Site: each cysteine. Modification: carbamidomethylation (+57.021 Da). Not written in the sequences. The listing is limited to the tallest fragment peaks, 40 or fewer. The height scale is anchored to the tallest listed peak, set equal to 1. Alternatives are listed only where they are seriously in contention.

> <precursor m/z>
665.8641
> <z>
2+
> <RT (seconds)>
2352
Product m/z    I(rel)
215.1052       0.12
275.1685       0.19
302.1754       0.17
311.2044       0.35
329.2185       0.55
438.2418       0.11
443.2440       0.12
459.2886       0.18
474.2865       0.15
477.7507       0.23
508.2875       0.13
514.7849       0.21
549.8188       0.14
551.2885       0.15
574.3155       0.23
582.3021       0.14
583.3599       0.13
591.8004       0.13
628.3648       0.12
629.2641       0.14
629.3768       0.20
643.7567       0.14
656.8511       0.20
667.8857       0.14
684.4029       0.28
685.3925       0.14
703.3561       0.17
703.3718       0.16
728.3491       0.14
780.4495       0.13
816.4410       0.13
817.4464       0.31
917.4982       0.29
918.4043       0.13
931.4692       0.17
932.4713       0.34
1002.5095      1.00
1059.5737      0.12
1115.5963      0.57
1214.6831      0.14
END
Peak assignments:
275.1685 y2
311.2044 b3-H2O
329.2185 b3
459.2886 y4
574.3155 y5
628.3648 b6
656.8511 precursor-H2O++
703.3561 y6
816.4410 y7
931.4692 y8
1002.5095 y9
1115.5963 y10
Matches:
* SKLADLEDALQK (99%)
Modifications: none
Elemental formula: C57H99N15O21
Share of listed intensity explained: 45%
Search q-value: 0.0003
Residues the ladder does not order: S1-K2, A9-L10, Q11-K12

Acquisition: This one is from Bos taurus. The sample: material: feces; setting: rewilded free-ranging herd, forest and coastal foraging; extract: microbial cell protein, in-gel tryptic digest. Enzyme used for proteolysis: trypsin. Instrument | timsTOF Pro.